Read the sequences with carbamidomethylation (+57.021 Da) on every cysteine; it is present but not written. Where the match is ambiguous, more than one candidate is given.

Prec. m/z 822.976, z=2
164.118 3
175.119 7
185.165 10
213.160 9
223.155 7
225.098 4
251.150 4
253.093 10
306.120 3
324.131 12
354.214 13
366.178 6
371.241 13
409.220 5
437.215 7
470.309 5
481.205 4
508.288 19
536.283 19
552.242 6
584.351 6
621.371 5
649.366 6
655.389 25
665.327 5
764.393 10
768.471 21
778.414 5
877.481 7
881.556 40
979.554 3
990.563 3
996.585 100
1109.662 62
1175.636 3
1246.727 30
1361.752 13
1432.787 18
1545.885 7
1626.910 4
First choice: VLADHIDLIANVPVR 99%
Modifications: none
Chemical formula: C74H125N21O21
Matched intensity: 94%
Bond coverage: 13 of 14
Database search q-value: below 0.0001
Neutral mass: 1643.937 Da
Order not shown by the fragments: P13-V14
Fragment matches: y1 = 175.119; y3 = 371.241; y4 = 470.309; y5 = 584.351; y6 = 655.389; y7 = 768.471; y8 = 881.556; y9 = 996.585; y10 = 1109.662; y11 = 1246.727; y12 = 1361.752; y13 = 1432.787; y14 = 1545.885; b2 = 213.160; b5 = 536.283; b6 = 649.366; b7 = 764.393; b8 = 877.481; b9 = 990.563; b11 = 1175.636; y3-17 = 354.214; y9-17 = 979.554; a2 = 185.165; a5 = 508.288; a6 = 621.371; HI-28 internal = 223.155; DH-28 internal = 225.098; HI internal = 251.150; DH internal = 253.093; ADH internal = 324.131; DHI internal = 366.178; LADH internal = 437.215; DHID internal = 481.205

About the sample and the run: Recorded for this sample: organism: Cuerna striata; material: spermatostyles (pooled from several males); extract: SDS-PAGE gel slice, in-gel tryptic digest; fraction: gel slice 2. Digestion: trypsin. Acquired on Orbitrap Fusion Lumos.